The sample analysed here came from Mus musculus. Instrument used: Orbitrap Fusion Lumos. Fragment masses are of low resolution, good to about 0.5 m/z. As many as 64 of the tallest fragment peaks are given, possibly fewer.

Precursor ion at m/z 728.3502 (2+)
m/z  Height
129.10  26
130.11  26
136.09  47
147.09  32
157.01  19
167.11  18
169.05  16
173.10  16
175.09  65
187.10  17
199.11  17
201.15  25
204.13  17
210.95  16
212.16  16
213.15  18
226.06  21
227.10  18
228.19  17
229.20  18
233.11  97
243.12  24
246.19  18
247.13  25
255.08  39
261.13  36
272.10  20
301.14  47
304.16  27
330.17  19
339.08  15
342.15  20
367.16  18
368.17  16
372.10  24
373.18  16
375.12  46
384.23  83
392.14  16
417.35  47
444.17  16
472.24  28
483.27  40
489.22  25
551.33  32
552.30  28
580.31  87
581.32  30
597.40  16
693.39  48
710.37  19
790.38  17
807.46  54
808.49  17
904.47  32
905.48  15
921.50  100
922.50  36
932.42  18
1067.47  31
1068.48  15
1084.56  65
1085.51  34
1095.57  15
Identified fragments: y1 at 175.09, y2 at 304.16, y3 at 417.35, y4 at 580.31, y5 at 693.39, y6 at 807.46, y7 at 921.50, y8 at 1084.56, b3 at 372.10, y6-NH3 at 790.38, a2 at 247.13, immonium Y at 136.09, y4 iso1 at 581.32, y6 iso1 at 808.49, y7 iso1 at 922.50, y8 iso1 at 1085.51
Putative peptide: [-17.0265]-QYPYNNLYLER
Certainty: 0.99
Modifications: ammonia loss on the N-terminus
Formula: C68H94N16O20
Calculated mass: 1454.6830 Da
Precursor error: +1.9 ppm
Bonds covered: 8 of 10
Source protein: NADH dehydrogenase [ubiquinone] 1 beta subcomplex subunit 8, mitochondrial (Ndufb8, Q9D6J5)